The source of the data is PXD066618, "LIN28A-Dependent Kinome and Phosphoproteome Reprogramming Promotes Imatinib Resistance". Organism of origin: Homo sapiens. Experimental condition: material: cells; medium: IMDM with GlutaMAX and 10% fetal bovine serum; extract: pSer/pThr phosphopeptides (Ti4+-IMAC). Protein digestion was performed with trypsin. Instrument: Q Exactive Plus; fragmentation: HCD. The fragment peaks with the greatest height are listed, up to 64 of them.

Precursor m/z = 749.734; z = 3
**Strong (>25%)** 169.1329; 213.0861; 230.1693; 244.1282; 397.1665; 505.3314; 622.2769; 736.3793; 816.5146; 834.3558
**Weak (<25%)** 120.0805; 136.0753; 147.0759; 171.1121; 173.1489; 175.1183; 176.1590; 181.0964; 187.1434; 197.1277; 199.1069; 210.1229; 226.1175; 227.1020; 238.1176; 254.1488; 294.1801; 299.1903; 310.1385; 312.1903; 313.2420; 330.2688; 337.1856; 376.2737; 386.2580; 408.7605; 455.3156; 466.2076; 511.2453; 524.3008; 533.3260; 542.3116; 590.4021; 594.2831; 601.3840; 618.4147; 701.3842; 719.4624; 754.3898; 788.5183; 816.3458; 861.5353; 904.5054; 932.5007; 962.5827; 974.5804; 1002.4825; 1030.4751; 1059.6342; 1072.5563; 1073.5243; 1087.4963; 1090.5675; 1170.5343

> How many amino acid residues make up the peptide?
16 amino acid residues.

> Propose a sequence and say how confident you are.
(tmt)-S(ph)PQPDPVGTPTIFK(tmt)PQ
Posterior probability: 99%
Other candidates: none close

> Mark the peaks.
{"imm F": 120.0805, "y1": 147.0759, "internal-PV-CO": 169.1329, "internal-TP-CO": 171.1121, "internal-TP-H2O": 181.0964, "internal-PV": 197.1277, "internal-TP": 199.1069, "internal-PD": 213.0861, "y2-H2O": 226.1175, "y2-NH3": 227.1020, "intact tag": 230.1693, "y2": 244.1282, "internal-PVG": 254.1488, "internal-PTI-H2O": 294.1801, "internal-PDP": 310.1385, "internal-PTI": 312.1903, "b1": 397.1665, "internal-K(tmt)P": 455.3156, "internal-FK(tmt)": 505.3314, "b3-H3PO4": 524.3008, "a3": 594.2831, "y3": 601.3840, "internal-IFK(tmt)": 618.4147, "b3": 622.2769, "internal-TIFK(tmt)": 719.4624, "b5-H3PO4": 736.3793, "b5-H2O": 816.3458, "internal-PTIFK(tmt)": 816.5146, "b5": 834.3558, "y5": 861.5353, "b7-H3PO4": 932.5007, "y6": 962.5827, "a7": 1002.4825, "b7": 1030.4751, "y7": 1059.6342, "b8": 1087.4963, "b9-H3PO4": 1090.5675, "b9-H2O": 1170.5343}

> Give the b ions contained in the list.
b1, b3, b5, b7 and b8.

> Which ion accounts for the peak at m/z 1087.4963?
That's b8 at m/z 1087.4963, in other words the first 8 residues (SPQPDPVG), charge 1+.

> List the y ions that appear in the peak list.
y1, y2, y3, y5, y6 and y7.

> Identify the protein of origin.
Proliferation marker protein Ki-67 (MKI67, P46013), residues 2223 to 2238.